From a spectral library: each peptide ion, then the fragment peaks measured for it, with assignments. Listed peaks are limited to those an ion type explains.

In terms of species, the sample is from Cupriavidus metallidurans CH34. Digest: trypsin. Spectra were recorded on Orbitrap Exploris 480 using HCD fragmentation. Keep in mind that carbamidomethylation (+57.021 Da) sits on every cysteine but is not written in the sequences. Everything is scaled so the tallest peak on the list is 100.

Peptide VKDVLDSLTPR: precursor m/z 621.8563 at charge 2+
175.1192 | 24 = y(1)
201.1248 | 9 = SL internal
228.1703 | 17 = b(2)
244.1288 | 8 = KD internal
255.1450 | 11 = y(2)-NH3
272.1727 | 8 = y(2)
343.1969 | 26 = b(3)
572.3216 | 12 = y(10)++
573.3368 | 39 = y(5)
688.3669 | 41 = y(6)
801.4454 | 58 = y(7)
900.5118 | 29 = y(8)
1015.5402 | 100 = y(9)
Confidence in the match: very high

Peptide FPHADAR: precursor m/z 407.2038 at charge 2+
88.0392 | 13 = immonium D
110.0712 | 100 = immonium H
120.0806 | 69 = immonium F
175.1187 | 24 = y(1)
181.1087 | 8 = HA-CO internal
207.1232 | 12 = PH-CO internal
209.1032 | 10 = HA internal
217.1347 | 8 = a(2)
235.1181 | 31 = PH internal
246.1557 | 72 = y(2)
285.1429 | 70 = y(5)++
324.1295 | 8 = HAD internal
333.6684 | 28 = y(6)++
361.1840 | 9 = y(3)
432.2180 | 31 = y(4)
569.2780 | 38 = y(5)
666.3325 | 11 = y(6)
Confidence in the match: very high